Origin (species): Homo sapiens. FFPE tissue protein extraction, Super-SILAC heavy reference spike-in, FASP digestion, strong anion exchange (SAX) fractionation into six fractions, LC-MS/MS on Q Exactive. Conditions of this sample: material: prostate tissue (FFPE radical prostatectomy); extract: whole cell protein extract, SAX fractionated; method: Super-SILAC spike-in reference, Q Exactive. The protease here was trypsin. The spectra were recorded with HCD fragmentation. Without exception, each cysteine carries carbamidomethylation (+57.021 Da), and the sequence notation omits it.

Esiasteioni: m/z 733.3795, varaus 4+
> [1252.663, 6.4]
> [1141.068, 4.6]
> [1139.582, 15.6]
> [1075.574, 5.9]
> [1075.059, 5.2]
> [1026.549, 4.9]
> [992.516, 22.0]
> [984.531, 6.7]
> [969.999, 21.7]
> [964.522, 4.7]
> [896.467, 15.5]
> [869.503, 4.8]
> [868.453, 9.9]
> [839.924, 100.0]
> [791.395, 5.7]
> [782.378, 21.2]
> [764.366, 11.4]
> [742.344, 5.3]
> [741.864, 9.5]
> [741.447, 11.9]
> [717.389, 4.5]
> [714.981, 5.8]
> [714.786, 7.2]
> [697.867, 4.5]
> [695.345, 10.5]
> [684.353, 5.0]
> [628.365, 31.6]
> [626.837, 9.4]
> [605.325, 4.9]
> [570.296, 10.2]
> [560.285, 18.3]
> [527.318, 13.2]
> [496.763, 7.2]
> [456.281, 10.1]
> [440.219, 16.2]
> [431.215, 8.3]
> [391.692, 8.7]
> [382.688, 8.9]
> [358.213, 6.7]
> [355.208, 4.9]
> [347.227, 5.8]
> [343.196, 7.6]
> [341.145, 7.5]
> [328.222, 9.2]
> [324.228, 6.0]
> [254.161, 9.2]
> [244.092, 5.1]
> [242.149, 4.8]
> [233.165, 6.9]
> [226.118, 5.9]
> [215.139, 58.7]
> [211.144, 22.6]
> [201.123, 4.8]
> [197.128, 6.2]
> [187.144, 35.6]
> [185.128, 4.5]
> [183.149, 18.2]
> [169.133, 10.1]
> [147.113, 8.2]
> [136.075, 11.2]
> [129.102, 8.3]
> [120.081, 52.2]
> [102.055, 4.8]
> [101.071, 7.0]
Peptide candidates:
1. RPTPQDSPIFLPVDDTSFRWVESLK - high, 90%
Modified residues: none
Monoisotopic mass: 2929.4974 Da
Intensity explained: 66%
Backbone bonds with an ion: 14 of 24
Source protein: Fatty acid synthase (FASN, P49327)
Observed mass: 2929.489 Da
Marked peaks: imm(Q) 101.07, imm(E) 102.06, imm(F) 120.08, y1-H2O 129.10, y1 147.11, internal-PV-CO 169.13, internal-PI-CO 183.15, internal-PV 197.13, internal-SL 201.12, internal-PI 211.14, internal-PQ 226.12, internal-QD 244.09, b2 254.16, internal-PQD 341.15, y3 347.23, b3 355.21, internal-PIF 358.21, b7-H2O^2+ 382.69, b7^2+ 391.69, b8-H2O^2+ 431.22, b8^2+ 440.22, b9^2+ 496.76, y14^3+ 560.29, b10^2+ 570.30, b11^2+ 626.84, y11^2+ 684.35, b6 695.35, y12^2+ 741.86, b7-H2O 764.37, b7 782.38, y13^2+ 791.40, b15^2+ 839.92, y15^2+ 896.47, a9 964.52, y16^2+ 970.00, b9 992.52, y17^2+ 1026.55, y18^2+ 1075.06, b10 1139.58, b11 1252.66